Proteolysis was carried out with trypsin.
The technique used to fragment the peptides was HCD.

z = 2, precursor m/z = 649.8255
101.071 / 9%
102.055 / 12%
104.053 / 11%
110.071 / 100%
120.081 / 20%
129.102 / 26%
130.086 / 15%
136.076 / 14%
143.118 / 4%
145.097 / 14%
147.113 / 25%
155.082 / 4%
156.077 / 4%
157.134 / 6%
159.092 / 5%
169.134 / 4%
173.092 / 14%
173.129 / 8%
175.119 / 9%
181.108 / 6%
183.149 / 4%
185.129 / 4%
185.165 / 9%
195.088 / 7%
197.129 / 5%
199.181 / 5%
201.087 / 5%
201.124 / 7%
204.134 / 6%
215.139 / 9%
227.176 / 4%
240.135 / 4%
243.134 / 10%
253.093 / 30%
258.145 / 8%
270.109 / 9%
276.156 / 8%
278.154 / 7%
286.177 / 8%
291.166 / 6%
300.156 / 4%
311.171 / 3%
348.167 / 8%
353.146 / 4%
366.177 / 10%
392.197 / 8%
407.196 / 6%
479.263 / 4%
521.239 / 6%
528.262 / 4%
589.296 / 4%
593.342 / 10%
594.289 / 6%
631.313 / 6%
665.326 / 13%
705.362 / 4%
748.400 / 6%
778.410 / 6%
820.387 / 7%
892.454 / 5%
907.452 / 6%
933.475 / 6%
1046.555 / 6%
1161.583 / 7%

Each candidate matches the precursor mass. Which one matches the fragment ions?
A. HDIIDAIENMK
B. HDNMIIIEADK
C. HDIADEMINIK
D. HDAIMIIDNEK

HDIIDAIENMK (A).

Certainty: near certain
Peaks accounted for: 102.055 (immonium E), 104.053 (immonium M), 110.071 (immonium H), 129.102 (y1-H2O), 130.086 (y1-NH3), 147.113 (y1), 157.134 (int. AI-CO), 185.129 (int. AI), 199.181 (int. II-CO), 215.139 (int. IE-CO), 227.176 (int. II), 243.134 (int. IE), 253.093 (b2), 278.154 (y2), 300.156 (int. IDA), 348.167 (b3-H2O), 366.177 (b3), 392.197 (y3), 479.263 (b4), 521.239 (y4), 594.289 (b5), 665.326 (b6), 705.362 (y6), 778.410 (b7), 820.387 (y7), 907.452 (b8), 933.475 (y8), 1046.555 (y9), 1161.583 (y10)